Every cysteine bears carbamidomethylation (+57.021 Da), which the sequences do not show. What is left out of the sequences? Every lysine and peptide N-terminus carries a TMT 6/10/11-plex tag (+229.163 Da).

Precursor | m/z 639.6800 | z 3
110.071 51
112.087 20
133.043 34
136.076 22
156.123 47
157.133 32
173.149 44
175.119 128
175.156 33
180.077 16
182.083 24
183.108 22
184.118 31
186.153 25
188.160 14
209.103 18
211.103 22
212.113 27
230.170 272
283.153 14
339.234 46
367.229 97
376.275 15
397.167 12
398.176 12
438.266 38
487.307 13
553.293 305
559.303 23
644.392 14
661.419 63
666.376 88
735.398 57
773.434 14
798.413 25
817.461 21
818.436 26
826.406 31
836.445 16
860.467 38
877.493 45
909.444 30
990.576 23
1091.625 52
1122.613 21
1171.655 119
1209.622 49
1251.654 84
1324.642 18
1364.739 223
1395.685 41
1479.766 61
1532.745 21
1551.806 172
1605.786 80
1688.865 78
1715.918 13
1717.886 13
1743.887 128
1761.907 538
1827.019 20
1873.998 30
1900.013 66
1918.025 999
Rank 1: HADICTLSEKER
Match probability: 99%
Mods: only the fixed ones
Chemical formula: C75[13C]8H139N21[15N]2O26S
Mass error: -0.5 ppm
Explained intensity: 38%
Cleavages seen: 9 of 11
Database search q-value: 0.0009
Protein's organism: Homo sapiens
Precursor neutral mass: 1916.018 Da
Termini: one end was not made by the enzyme
Order not shown by the fragments: S8-E9, K10-E11
Explained peaks:
m/z 553.293: b3
m/z 230.170: intact tag
m/z 1364.739: y9
m/z 175.119: y1
m/z 367.229: b1
m/z 666.376: b4
m/z 1251.654: y8
m/z 661.419: y3
m/z 1479.766: y10
m/z 1091.625: y7
m/z 110.071: Imm-H
m/z 339.234: a1
m/z 877.493: y5
m/z 438.266: b2
m/z 860.467: y5-NH3
m/z 133.043: Imm-C(cam)
m/z 184.118: b1++
m/z 826.406: b5
m/z 909.444: b6-H2O
m/z 798.413: a5
m/z 990.576: y6
m/z 112.087: Imm-R-NH3
m/z 644.392: y3-NH3
m/z 773.434: y4-NH3

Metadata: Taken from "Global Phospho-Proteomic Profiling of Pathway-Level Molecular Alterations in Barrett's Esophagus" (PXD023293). The sample material stems from Homo sapiens. The sample: material: esophageal biopsy; multiplexed: Barrett's esophagus, paired adjacent normal and non-Barrett's control biopsies. Digest: trypsin. The spectra were recorded on Q Exactive HF-X. Where isotope peaks gave a fragment's charge, it was converted to its singly charged m/z.